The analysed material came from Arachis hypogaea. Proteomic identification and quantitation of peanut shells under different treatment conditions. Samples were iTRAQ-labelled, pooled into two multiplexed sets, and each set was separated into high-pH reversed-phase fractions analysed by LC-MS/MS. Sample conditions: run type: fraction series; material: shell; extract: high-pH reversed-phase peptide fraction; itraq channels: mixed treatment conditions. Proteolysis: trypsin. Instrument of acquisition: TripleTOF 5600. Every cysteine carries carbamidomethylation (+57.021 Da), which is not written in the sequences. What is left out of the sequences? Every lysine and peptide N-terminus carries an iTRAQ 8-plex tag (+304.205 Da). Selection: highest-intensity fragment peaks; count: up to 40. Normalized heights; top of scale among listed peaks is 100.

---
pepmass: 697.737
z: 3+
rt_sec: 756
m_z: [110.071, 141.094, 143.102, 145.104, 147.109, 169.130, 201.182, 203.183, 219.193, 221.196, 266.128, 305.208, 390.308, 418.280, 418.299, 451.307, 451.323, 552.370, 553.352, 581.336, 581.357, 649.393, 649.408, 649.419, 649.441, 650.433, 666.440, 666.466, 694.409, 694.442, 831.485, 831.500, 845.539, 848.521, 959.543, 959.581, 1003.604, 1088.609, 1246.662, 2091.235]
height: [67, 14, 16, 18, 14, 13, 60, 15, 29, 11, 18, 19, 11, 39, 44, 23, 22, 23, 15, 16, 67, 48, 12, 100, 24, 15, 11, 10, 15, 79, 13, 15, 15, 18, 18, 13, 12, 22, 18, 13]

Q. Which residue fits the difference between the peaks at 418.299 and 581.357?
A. The two peaks differ by 163.058; this matches tyrosine (Y), residue mass 163.063.

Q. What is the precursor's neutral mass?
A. 2090.189 Da = 3 × (m/z − 1.00728).

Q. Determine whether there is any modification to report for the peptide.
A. None.

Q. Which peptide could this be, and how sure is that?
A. IYLHQETGPVPTK
Posterior probability: 99%
Runners-up: -

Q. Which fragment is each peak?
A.
m/z 649.419: y3
m/z 694.442: b3
m/z 110.071: imm. H
m/z 581.357: b2
m/z 418.299: b1
m/z 552.370: y2
m/z 451.323: y1
m/z 1088.609: b6
m/z 1246.662: b8
m/z 959.543: b5
m/z 831.500: b4
m/z 845.539: y5
m/z 1003.604: y7
m/z 390.308: a1
m/z 666.440: a3

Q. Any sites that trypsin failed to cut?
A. It has none.

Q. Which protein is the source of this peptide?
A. Major facilitator superfamily (MFS) profile domain-containing protein (Ahy_A07g034925, A0A445CDE8), residues 434 to 446.

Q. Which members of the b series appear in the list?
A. b1, b2, b3, b4, b5, b6 and b8.